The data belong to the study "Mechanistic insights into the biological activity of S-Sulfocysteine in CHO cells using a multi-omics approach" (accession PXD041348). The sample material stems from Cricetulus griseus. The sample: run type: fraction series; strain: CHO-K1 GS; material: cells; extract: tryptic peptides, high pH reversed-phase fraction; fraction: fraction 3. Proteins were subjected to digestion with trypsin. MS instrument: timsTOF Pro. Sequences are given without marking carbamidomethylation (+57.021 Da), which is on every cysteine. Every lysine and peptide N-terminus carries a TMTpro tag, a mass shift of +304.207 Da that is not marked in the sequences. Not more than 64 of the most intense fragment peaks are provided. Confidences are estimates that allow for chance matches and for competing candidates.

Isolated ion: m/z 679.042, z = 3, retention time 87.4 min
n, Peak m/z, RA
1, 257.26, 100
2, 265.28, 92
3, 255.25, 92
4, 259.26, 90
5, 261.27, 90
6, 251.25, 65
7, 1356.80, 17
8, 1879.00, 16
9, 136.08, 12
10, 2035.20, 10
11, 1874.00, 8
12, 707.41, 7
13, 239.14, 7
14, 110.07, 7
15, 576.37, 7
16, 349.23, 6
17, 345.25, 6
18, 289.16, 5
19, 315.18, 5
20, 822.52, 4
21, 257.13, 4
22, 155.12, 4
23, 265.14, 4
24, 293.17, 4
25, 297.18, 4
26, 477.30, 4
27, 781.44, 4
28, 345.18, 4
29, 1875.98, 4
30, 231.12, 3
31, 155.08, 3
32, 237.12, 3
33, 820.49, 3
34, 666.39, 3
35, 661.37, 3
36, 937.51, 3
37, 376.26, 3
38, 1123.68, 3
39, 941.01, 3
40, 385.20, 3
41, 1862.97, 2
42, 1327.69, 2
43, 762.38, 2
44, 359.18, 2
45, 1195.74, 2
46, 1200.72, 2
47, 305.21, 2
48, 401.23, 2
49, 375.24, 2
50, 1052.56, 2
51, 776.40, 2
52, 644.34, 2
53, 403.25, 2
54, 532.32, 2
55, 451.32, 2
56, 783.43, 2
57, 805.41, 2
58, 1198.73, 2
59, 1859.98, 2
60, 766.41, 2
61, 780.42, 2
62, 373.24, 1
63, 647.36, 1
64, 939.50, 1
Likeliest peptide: ATVMLYDDTNKR, probability 90%
Calculated mass: 2034.1065 Da | Intensity explained: 6% | From protein: Vasodilator-stimulated phosphoprotein (Vasp, A0A9J7JY26) | Taxon: Cricetulus griseus | Neutral mass: 2034.104 Da
Matched peaks: 822.52 = y_4, 1052.56 = y_6, 376.26 = b_1, 477.30 = b_2, 576.37 = b_3, 707.41 = b_4, 820.49 = b_5, 403.25 = y_4-NH3^2+, 136.08 = imm. Y, 305.21 = intact tag